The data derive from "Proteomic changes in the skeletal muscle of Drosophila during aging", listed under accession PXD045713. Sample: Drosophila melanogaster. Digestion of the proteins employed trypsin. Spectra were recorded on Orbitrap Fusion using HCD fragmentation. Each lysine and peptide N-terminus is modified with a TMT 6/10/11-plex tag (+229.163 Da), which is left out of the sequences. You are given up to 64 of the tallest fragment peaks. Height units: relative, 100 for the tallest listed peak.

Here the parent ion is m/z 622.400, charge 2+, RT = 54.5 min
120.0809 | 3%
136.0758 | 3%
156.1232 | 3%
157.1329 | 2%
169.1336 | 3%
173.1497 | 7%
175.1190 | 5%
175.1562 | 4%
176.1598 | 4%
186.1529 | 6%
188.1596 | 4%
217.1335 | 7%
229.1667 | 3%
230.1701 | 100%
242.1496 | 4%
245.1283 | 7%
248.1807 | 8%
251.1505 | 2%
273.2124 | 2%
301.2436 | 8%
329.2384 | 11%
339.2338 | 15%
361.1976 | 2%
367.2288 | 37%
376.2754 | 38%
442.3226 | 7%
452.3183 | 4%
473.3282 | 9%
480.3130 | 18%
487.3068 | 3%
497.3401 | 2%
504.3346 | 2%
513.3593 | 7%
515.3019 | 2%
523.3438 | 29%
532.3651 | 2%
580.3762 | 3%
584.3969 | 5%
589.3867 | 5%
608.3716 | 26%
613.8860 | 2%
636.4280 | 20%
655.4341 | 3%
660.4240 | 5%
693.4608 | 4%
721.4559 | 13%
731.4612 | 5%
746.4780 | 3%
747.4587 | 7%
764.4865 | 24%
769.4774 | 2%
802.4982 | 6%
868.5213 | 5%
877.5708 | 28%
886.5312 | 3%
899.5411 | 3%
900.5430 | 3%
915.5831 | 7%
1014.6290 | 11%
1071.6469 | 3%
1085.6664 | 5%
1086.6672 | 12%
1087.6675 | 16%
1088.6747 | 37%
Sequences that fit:
* HLAGIFK, probability 70%
* none of these, probability 30%
Measured neutral mass: 1242.785 Da
Peak annotations:
120.0809 | 3% <imm. F>
136.0758 | 3% <?>
156.1232 | 3% <?>
157.1329 | 2% <?>
169.1336 | 3% <?>
173.1497 | 7% <?>
175.1190 | 5% <?>
175.1562 | 4% <?>
176.1598 | 4% <?>
186.1529 | 6% <?>
188.1596 | 4% <?>
217.1335 | 7% <?>
229.1667 | 3% <?>
230.1701 | 100% <intact tag>
242.1496 | 4% <internal LAG>
245.1283 | 7% <?>
248.1807 | 8% <?>
251.1505 | 2% <?>
273.2124 | 2% <?>
301.2436 | 8% <?>
329.2384 | 11% <?>
339.2338 | 15% <a1>
361.1976 | 2% <?>
367.2288 | 37% <b1>
376.2754 | 38% <y1>
442.3226 | 7% <?>
452.3183 | 4% <a2>
473.3282 | 9% <?>
480.3130 | 18% <b2>
487.3068 | 3% <?>
497.3401 | 2% <?>
504.3346 | 2% <?>
513.3593 | 7% <?>
515.3019 | 2% <?>
523.3438 | 29% <y2>
532.3651 | 2% <?>
580.3762 | 3% <a4>
584.3969 | 5% <?>
589.3867 | 5% <?>
608.3716 | 26% <b4>
613.8860 | 2% <parent-NH3^2+>
636.4280 | 20% <y3>
655.4341 | 3% <?>
660.4240 | 5% <?>
693.4608 | 4% <a5>
721.4559 | 13% <b5>
731.4612 | 5% <?>
746.4780 | 3% <?>
747.4587 | 7% <y5-NH3>
764.4865 | 24% <y5>
769.4774 | 2% <?>
802.4982 | 6% <?>
868.5213 | 5% <b6>
877.5708 | 28% <y6>
886.5312 | 3% <?>
899.5411 | 3% <?>
900.5430 | 3% <?>
915.5831 | 7% <?>
1014.6290 | 11% <?>
1071.6469 | 3% <?>
1085.6664 | 5% <?>
1086.6672 | 12% <?>
1087.6675 | 16% <?>
1088.6747 | 37% <?>